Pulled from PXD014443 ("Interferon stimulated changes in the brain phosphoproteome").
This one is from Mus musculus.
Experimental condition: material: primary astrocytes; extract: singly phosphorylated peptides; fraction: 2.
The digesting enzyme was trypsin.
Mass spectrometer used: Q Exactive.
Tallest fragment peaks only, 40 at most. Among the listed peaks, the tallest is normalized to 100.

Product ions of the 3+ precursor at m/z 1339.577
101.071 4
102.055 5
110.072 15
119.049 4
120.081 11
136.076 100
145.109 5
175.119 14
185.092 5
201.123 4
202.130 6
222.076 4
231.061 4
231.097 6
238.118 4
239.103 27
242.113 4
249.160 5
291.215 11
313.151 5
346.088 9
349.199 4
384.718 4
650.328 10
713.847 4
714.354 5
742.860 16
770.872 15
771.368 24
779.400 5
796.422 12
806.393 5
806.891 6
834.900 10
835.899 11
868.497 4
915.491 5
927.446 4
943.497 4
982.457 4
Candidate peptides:
* [+144.1021]-GFGSFRFPSGN[+0.9840]QGGAGPSQGSGGGTGGSVYTEDNDDDLYG, moderate
* [+144.1021]-GFGSFRFPSGNQ[+0.9840]GGAGPSQGSGGGTGGSVYTEDNDDDLYG, very low
Source protein: Transitional endoplasmic reticulum ATPase (Vcp, Q01853)
Residues: 767-806
Precursor neutral mass: 4015.709 Da
Annotation, assuming the first: 136.076 (immonium Y), 239.103 (y2), 771.368 (b14²⁺), 742.860 (b13²⁺), 796.422 (b6), 120.081 (immonium F), 650.328 (b11²⁺), 346.088 (internal DDD), 202.130 (b1), 806.891 (b15²⁺), 231.097 (internal TE), 145.109 (whole tag), 102.055 (immonium E), 779.400 (b6-NH3), 313.151 (internal PSQ), 185.092 (internal PS), 714.354 (b12²⁺), 231.061 (internal DD), 349.199 (b2), 982.457 (b19-H2O²⁺), 242.113 (internal PSG), 101.071 (immonium Q), 943.497 (b7), 927.446 (b18²⁺)